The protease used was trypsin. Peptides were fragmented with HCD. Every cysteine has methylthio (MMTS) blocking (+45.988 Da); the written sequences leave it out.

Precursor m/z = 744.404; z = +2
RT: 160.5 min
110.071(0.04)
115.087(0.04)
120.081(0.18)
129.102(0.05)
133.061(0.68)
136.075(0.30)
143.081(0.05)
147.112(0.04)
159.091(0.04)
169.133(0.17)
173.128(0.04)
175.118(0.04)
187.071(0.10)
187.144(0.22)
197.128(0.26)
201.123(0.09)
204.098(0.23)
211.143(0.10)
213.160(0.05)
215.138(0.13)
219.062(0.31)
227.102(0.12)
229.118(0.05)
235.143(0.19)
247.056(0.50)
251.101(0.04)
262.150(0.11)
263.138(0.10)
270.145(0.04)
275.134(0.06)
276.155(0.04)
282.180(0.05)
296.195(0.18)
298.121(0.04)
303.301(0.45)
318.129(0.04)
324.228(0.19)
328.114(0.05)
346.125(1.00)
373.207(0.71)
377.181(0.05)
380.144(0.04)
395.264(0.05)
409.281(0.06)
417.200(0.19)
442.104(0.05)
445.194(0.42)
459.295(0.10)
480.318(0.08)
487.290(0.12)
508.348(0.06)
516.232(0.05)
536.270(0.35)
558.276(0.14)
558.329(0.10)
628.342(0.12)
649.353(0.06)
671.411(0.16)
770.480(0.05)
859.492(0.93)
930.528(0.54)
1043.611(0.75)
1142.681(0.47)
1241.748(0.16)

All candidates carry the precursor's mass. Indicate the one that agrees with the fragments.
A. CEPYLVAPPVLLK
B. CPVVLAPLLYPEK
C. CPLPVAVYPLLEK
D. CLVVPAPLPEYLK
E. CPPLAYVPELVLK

B, namely CPVVLAPLLYPEK. The b and y ion matches total 1 for A, 14 for B, 4 for C, 5 for D and 3 for E.

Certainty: 0.99
Annotated peaks: y1-H2O = 129.10, imm. Y = 136.08, y1 = 147.11, internal-PV-CO = 169.13, internal-PV = 197.13, internal-PL = 211.14, internal-VL = 213.16, a2 = 219.06, internal-PE = 227.10, b2 = 247.06, y2 = 276.16, internal-LAP = 282.18, internal-PVV = 296.20, a3 = 318.13, internal-PLL = 324.23, b3-H2O = 328.11, b3 = 346.13, y3 = 373.21, internal-LAPL = 395.26, internal-PVVL = 409.28, a4 = 417.20, b4 = 445.19, internal-PVVLA = 480.32, internal-PLLY = 487.29, y4 = 536.27, b5 = 558.28, y5 = 649.35, y7 = 859.49, y8 = 930.53, y9 = 1043.61, y10 = 1142.68, y11 = 1241.75